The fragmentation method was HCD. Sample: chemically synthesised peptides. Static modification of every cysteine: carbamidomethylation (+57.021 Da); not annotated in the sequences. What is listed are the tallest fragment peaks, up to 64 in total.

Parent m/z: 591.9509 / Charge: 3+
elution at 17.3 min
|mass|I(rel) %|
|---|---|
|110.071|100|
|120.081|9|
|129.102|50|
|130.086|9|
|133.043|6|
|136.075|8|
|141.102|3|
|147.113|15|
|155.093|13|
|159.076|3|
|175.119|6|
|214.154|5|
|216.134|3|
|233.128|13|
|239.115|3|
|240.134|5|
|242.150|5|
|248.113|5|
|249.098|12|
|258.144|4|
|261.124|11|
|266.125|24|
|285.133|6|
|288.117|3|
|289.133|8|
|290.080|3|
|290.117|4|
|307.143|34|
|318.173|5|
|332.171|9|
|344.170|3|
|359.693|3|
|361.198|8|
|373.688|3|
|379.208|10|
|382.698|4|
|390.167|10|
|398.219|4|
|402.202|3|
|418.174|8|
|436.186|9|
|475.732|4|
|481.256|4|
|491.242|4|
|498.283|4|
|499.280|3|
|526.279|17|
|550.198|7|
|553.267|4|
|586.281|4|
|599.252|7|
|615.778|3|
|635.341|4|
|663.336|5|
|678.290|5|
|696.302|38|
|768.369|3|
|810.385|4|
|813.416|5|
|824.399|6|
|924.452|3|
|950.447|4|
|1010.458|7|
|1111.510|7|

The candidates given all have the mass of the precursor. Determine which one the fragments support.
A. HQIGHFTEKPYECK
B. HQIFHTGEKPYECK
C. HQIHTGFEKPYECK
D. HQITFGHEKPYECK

Choice B (HQIFHTGEKPYECK). The number of matched b and y ions is 10 for A, 16 for B, 10 for C and 10 for D.

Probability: 0.99
Annotation:
Imm-H	110.071
Imm-F	120.081
y1-H2O+	129.102
y1-NH3+	130.086
Imm-C(cam)	133.043
Imm-Y	136.075
y1+	147.113
int. TG	159.076
int. QI-CO	214.154
int. PY-CO	233.128
int. HT	239.115
int. EK-H2O	240.134
int. QI	242.150
b2-H2O+	248.113
b2-NH3+	249.098
int. EK	258.144
int. PY	261.124
b2+	266.125
int. FH	285.133
int. TGE	288.117
y2-H2O+	289.133
int. EC	290.080
y2-NH3+	290.117
y2+	307.143
b5++	332.171
b3-H2O+	361.198
b6-H2O++	373.688
b3+	379.208
b6++	382.698
int. PYE	390.167
int. IFH	398.219
b7-H2O++	402.202
y3-H2O+	418.174
y3+	436.186
b8++	475.732
a4+	498.283
b4+	526.279
int. PYEC	550.198
precursor-NH3+++	586.281
y4+	599.252
y10-H2O++	615.778
a5+	635.341
b5+	663.336
y5-H2O+	678.290
y5+	696.302
y13-NH3++	810.385
y6+	824.399
b8+	950.447
y8+	1010.458
y9+	1111.510